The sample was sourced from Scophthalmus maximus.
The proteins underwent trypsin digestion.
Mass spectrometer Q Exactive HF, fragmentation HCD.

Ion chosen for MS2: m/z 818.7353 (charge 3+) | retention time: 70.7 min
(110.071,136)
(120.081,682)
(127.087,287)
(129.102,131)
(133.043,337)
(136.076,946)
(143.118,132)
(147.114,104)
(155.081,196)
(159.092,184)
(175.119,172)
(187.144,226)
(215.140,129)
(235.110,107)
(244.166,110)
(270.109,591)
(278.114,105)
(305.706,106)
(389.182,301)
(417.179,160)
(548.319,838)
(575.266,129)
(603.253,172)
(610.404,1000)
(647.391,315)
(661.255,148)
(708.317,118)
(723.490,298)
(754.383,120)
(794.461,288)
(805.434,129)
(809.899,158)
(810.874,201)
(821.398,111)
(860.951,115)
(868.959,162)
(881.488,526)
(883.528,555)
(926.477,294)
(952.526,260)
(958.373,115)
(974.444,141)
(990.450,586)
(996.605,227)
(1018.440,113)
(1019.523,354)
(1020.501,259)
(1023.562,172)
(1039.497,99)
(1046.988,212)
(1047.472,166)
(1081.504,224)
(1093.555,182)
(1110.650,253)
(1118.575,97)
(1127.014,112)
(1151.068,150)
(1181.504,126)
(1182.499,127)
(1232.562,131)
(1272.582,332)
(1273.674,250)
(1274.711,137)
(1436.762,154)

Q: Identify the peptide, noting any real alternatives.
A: GPDFWDQTAYYNLC(+57.02)LPLRPK - 0.99

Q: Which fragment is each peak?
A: imm(F) (120.081), a2 (127.087), y1-H2O (129.102), imm(C(cam)) (133.043), imm(Y) (136.076), y1 (147.114), b2 (155.081), imm(W) (159.092), int. AY (235.110), y2 (244.166), b3 (270.109), int. YN (278.114), y5++ (305.706), a4 (389.182), b4 (417.179), a5 (575.266), b5 (603.253), y5 (610.404), y6 (723.490), y14++ (868.959), y7 (883.528), y15++ (926.477), y8 (996.605), b9 (1018.440), y16++ (1019.523), y9 (1110.650), b10 (1181.504), b10 13C (1182.499), y11 (1436.762)
Likely also present: TLTDAHQLNYDPHNPFDLC(+57.02)AASFVPLYR, 4+, precursor 819.65. Ions: y1 (175.119), b2 (215.140), y4 (548.319), y5 (647.391), y6 (794.461), y7 (881.488), y8 (952.526), y9 (1023.562), b11 (1272.582)